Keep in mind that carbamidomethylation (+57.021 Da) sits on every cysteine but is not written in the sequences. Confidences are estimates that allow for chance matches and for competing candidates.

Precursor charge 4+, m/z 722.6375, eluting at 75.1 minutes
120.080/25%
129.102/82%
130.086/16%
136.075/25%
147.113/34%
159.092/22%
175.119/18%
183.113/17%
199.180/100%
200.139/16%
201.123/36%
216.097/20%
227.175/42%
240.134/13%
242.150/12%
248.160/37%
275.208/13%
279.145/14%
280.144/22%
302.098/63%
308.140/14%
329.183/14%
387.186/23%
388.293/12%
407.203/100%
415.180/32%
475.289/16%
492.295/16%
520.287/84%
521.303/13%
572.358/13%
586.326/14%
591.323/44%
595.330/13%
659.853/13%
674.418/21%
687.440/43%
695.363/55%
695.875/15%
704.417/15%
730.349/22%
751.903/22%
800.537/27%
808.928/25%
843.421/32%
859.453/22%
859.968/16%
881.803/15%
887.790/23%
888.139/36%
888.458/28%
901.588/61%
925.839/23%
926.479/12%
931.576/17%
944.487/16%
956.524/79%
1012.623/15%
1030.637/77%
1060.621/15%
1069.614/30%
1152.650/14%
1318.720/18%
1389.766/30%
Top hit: LLEERISDLTTNLAEEEEKAKNLTK (almost certain)
Modified residues: none
Calculated monoisotopic mass: 2886.5186 Da
Neutral mass: 2886.521 Da
Stretches of unproven order: E3-T10, E16-K19, A20-K21, N22-L23
Matched peaks: a2 at 199.18, y1-H2O at 129.10, y12 2+ at 695.36, b2 at 227.18, y2 at 248.16, y1 at 147.11, y14 2+ at 808.93, int. EEK at 387.19, y23 3+ at 887.79, y13 2+ at 751.90, y15 2+ at 859.45, y6 at 674.42, y1-NH3 at 130.09, y4 at 475.29, y10-H2O 2+ at 586.33, int. TNL at 329.18, y10 2+ at 595.33, y11 2+ at 659.85

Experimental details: Sample source (organism): Homo sapiens. Recorded for this sample: clinical group: histologically normal; time: fetal; material: gut; extract: basic reversed-phase peptide fractionation; method: basic reversed-phase fractionation, LTQ Orbitrap Elite; fraction: 24. Cleavage enzyme: trypsin. Acquired with HCD fragmentation.